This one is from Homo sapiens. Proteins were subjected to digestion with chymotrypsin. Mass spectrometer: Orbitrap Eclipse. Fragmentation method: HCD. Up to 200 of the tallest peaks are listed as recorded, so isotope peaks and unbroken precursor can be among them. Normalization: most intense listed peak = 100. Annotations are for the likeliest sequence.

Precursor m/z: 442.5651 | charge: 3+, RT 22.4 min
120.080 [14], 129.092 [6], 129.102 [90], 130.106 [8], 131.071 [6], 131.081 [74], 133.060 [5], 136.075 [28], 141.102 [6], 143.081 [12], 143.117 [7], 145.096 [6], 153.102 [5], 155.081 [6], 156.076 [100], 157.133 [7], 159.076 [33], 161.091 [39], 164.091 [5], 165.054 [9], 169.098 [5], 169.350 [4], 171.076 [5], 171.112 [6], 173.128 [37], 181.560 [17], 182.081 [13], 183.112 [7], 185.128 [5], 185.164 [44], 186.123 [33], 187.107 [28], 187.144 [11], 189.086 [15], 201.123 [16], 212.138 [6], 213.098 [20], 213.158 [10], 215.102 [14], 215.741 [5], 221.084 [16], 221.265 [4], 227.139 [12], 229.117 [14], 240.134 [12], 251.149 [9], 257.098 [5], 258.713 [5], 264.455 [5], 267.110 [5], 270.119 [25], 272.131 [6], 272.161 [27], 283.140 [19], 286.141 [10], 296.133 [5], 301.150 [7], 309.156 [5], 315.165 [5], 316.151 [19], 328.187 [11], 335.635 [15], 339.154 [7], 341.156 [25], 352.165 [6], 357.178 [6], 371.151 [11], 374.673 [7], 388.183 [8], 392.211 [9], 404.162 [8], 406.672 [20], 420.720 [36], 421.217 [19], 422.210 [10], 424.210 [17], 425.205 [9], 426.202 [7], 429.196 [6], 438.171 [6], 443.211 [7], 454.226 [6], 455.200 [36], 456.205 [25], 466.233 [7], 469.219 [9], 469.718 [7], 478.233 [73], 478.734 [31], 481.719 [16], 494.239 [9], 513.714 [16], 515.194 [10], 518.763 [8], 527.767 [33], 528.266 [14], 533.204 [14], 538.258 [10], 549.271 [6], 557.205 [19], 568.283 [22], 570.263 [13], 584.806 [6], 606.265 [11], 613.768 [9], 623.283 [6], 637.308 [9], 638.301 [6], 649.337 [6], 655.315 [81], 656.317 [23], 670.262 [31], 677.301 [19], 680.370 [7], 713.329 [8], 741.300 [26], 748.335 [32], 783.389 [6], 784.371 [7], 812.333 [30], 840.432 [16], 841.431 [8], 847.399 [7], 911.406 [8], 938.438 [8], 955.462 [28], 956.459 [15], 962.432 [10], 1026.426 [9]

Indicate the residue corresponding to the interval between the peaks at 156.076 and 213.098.
The gap amounts to 57.022; the matching residue is glycine (G) at residue mass 57.021.

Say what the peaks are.
131.081: a2
156.076: y1
159.076: b2
213.098: y2
270.119: y3
272.161: b3
301.150: DGK internal
315.165: SIN internal
328.187: LVD internal
341.156: y4
388.183: DGKS internal
392.211: y8++
420.720: y9++
438.171: y5-NH3
455.200: y5
478.233: y10++
478.734: y10++ 13C
518.763: y11-H2O++
527.767: y11++
528.266: y11++ 13C
568.283: y6
637.308: y7-H2O
655.315: y7
656.317: y7 13C
840.432: y9
841.431: y9 13C
938.438: y10-NH3
955.462: y10
956.459: y10 13C

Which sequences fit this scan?
  SALVDGKSINAGGH	99%

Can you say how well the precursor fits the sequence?
The m/z calculates to 442.5651, so the error is 0.0 ppm.